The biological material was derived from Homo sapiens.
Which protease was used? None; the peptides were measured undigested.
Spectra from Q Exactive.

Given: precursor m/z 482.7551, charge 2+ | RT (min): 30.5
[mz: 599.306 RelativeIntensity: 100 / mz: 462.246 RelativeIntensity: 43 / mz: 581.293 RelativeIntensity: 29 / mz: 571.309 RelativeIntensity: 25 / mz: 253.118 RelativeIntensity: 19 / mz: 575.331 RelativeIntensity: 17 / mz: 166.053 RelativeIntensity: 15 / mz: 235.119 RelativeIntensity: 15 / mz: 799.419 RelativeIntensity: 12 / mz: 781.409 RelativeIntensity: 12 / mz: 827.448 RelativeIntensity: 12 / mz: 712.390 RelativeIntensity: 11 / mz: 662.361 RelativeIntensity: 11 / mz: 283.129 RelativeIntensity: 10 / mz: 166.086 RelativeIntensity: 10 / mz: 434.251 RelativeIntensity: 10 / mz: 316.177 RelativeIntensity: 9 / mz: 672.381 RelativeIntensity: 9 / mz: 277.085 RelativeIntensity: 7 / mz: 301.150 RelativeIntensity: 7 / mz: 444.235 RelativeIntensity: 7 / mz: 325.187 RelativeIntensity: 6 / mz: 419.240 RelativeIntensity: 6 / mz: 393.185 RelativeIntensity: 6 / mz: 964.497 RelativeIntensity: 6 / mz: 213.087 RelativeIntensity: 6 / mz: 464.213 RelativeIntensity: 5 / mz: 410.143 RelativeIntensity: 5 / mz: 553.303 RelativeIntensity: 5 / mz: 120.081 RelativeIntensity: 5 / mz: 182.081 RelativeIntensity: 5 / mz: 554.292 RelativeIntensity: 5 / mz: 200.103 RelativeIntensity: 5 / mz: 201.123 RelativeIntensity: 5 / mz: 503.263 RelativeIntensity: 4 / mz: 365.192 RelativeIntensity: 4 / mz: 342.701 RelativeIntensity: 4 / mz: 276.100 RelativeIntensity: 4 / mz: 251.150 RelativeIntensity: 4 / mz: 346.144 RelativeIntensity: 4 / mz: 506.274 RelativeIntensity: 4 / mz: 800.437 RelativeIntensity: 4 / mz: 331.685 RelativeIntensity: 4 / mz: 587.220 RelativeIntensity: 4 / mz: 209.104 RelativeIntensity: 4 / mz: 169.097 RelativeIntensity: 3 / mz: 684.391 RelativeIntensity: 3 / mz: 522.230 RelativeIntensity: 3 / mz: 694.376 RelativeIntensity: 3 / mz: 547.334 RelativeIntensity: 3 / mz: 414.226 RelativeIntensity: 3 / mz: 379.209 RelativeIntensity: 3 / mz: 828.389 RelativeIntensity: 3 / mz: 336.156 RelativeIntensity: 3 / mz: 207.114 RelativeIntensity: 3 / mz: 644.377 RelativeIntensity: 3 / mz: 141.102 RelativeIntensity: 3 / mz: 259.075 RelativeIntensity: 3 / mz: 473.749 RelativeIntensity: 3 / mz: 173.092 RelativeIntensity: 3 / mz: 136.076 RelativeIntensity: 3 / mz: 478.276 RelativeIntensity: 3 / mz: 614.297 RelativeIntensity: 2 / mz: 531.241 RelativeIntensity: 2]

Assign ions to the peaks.
166.086 is y1 +F; 253.118 is y2 +S; 503.263 is y4 +HI; 827.448 is y7 +PVQ; 414.226 is y7 2+; 235.119 is b2 +HP; 462.246 is b4 +VQ; 599.306 is b5 +H; 712.390 is b6 +I; 799.419 is b7 +S; 614.297 is y5-NH3; 316.177 is b3-H2O; 444.235 is b4-H2O; 581.293 is b5-H2O; 694.376 is b6-H2O; 781.409 is b7-H2O; 434.251 is a4; 571.309 is a5; 684.391 is a6; 473.749 is precursor-H2O 2+; 964.497 is precursor; 201.123 is internal IS; 251.150 is internal HI; 325.187 is internal PVQ; 365.192 is internal VQH; 379.209 is internal QHI; 478.276 is internal VQHI; 575.331 is internal PVQHI; 662.361 is internal PVQHIS; 120.081 is imm F

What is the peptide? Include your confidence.
HPVQHISF, 99%

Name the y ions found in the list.
y1, y2, y4 and y7.

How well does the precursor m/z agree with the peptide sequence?
The calculated value is m/z 482.7536, and the resulting error is +3.1 ppm.